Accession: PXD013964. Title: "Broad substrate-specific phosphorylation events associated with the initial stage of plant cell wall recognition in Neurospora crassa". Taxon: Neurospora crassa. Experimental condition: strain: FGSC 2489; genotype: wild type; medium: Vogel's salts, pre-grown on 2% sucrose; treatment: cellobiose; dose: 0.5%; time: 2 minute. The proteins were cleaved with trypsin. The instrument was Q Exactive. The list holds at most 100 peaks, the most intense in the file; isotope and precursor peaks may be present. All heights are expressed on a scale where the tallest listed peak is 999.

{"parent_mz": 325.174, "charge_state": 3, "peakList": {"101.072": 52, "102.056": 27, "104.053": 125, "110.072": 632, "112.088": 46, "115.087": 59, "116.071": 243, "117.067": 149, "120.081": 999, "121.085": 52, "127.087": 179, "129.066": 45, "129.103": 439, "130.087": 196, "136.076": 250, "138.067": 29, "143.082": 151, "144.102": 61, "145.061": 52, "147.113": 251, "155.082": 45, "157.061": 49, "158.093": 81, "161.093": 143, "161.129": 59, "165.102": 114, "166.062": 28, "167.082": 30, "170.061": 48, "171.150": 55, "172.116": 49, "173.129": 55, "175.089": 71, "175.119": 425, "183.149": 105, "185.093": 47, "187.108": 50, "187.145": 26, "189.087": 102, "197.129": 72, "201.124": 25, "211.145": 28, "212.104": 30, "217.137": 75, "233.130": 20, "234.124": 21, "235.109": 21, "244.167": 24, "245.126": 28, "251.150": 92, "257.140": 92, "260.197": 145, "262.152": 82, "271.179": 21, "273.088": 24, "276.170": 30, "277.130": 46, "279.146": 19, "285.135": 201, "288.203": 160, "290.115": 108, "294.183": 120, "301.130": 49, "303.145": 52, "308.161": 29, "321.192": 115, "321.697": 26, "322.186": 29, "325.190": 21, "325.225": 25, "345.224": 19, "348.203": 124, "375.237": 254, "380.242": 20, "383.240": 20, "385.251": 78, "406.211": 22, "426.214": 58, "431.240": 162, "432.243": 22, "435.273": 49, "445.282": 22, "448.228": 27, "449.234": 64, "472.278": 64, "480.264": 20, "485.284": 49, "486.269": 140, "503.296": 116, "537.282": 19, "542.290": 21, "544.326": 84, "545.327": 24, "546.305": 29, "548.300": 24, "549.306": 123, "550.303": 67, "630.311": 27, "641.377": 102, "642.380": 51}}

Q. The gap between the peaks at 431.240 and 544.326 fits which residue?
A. The gap amounts to 113.086; the matching residue is leucine or isoleucine (L/I) at residue mass 113.084.

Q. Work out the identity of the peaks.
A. 110.07 = imm. H, 117.07 = a2, 120.08 = imm. F, 121.09 = imm. F iso1, 129.10 = y1-H2O, 130.09 = y1-NH3, 145.06 = b2, 147.11 = y1, 276.17 = y2-H2O, 294.18 = y2, 321.19 = y5++, 321.70 = y5++ iso1, 348.20 = internal PLH, 431.24 = y3, 432.24 = y3 iso1, 544.33 = y4, 545.33 = y4 iso1, 641.38 = y5, 642.38 = y5 iso1

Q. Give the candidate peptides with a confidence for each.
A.
#1 GSSTPLHFK, probability 99%

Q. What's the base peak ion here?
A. m/z 120.081 represents imm. F, namely the immonium ion of phenylalanine.

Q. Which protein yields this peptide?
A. Eukaryotic translation initiation factor 2A (NCU06099, Q7S5I8), residues 460 to 468.

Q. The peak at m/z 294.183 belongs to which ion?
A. The identity of the m/z 294.183 peak is y2: the last 2 residues (FK), charge 1+.

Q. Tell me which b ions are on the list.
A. b2.